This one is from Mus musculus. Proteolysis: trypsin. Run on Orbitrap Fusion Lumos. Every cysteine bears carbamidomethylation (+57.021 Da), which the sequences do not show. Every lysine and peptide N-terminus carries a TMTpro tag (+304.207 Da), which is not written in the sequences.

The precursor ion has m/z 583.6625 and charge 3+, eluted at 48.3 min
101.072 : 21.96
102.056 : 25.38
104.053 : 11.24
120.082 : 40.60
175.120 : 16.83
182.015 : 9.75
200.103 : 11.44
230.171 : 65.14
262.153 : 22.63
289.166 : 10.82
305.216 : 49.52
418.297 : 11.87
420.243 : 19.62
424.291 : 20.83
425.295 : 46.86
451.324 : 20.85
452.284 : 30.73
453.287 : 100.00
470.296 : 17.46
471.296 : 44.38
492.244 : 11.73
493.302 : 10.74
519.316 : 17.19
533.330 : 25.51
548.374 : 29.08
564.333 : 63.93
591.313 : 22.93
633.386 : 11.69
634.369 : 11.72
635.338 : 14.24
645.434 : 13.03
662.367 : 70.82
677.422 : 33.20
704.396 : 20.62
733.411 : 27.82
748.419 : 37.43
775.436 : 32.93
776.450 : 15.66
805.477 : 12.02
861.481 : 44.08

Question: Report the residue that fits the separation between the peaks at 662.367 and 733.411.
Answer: It works out to 71.044, which fits alanine (A) (residue mass 71.037).

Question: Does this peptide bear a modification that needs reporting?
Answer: None to report.

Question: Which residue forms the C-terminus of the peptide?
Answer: Residue: arginine (R).

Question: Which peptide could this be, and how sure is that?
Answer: DLEAQIAIVTESR [confident]

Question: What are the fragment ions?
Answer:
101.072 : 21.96 [immonium Q]
102.056 : 25.38 [immonium E]
104.053 : 11.24 [?]
120.082 : 40.60 [?]
175.120 : 16.83 [y1]
182.015 : 9.75 [?]
200.103 : 11.44 [?]
230.171 : 65.14 [?]
262.153 : 22.63 [y2]
289.166 : 10.82 [?]
305.216 : 49.52 [whole tag]
418.297 : 11.87 [?]
420.243 : 19.62 [b1]
424.291 : 20.83 [?]
425.295 : 46.86 [?]
451.324 : 20.85 [?]
452.284 : 30.73 [?]
453.287 : 100.00 [?]
470.296 : 17.46 [?]
471.296 : 44.38 [?]
492.244 : 11.73 [y4]
493.302 : 10.74 [?]
519.316 : 17.19 [?]
533.330 : 25.51 [b2]
548.374 : 29.08 [?]
564.333 : 63.93 [?]
591.313 : 22.93 [y5]
633.386 : 11.69 [?]
634.369 : 11.72 [a3]
635.338 : 14.24 [?]
645.434 : 13.03 [?]
662.367 : 70.82 [b3]
677.422 : 33.20 [?]
704.396 : 20.62 [y6]
733.411 : 27.82 [b4]
748.419 : 37.43 [?]
775.436 : 32.93 [y7]
776.450 : 15.66 [?]
805.477 : 12.02 [?]
861.481 : 44.08 [?]

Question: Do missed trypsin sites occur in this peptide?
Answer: No, none.

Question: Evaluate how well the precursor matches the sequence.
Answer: Compared with the calculated m/z (583.6620), the error amounts to +0.9 ppm.

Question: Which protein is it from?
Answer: CDP-diacylglycerol--glycerol-3-phosphate 3-phosphatidyltransferase, mitochondrial (Pgs1, Q8BHF7), residues 494 to 506.

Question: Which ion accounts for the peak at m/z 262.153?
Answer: m/z 262.153, ion y2, the last 2 residues (SR), charge 1+.